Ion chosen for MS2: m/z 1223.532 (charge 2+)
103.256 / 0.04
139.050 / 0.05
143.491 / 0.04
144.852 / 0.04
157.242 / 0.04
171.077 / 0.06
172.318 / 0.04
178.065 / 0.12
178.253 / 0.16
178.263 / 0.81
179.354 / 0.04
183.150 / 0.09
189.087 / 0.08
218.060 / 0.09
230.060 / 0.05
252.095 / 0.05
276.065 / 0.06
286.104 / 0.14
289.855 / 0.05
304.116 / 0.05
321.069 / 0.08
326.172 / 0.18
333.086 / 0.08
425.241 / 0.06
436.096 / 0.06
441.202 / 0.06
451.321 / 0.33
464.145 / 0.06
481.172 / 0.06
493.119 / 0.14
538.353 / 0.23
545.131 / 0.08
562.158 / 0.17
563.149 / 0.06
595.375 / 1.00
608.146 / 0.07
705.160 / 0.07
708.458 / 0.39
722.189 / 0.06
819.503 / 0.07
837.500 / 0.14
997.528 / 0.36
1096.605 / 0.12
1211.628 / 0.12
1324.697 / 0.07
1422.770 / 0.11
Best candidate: STDC(cam)C(cam)GDNDPIDVC(cam)EIGSK(tmtpro) (confidence 0.99)
Modified residues: carbamidomethylation on C4, carbamidomethylation on C5, carbamidomethylation on C14 and a TMTpro tag on K19; Matched intensity: 61%; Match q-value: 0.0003; Residues whose order the peaks leave open: S1-T2, C5-I11
Ions assigned: 171.077 (b2-H2O), 189.087 (b2), 218.060 (int C(cam)G), 276.065 (int DC(cam)), 286.104 (b3-H2O), 304.116 (b3), 321.069 (int C(cam)C(cam)), 326.172 (int DPI), 333.086 (int C(cam)GD), 425.241 (int PIDV), 436.096 (int DC(cam)C(cam)), 441.202 (int DPID), 451.321 (y1), 464.145 (b4), 493.119 (int DC(cam)C(cam)G), 538.353 (y2), 595.375 (y3), 708.458 (y4), 837.500 (y5), 997.528 (y6), 1096.605 (y7), 1211.628 (y8)

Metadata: Sampled organism(s): Mus musculus. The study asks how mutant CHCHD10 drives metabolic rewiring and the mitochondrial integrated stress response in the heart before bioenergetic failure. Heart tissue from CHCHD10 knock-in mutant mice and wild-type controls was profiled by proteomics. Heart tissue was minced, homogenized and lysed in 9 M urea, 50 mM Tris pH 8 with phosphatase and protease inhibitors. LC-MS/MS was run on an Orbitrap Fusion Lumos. The sample: material: heart. Protease used: trypsin. Mass spectrometer Orbitrap Fusion Lumos, fragmentation HCD.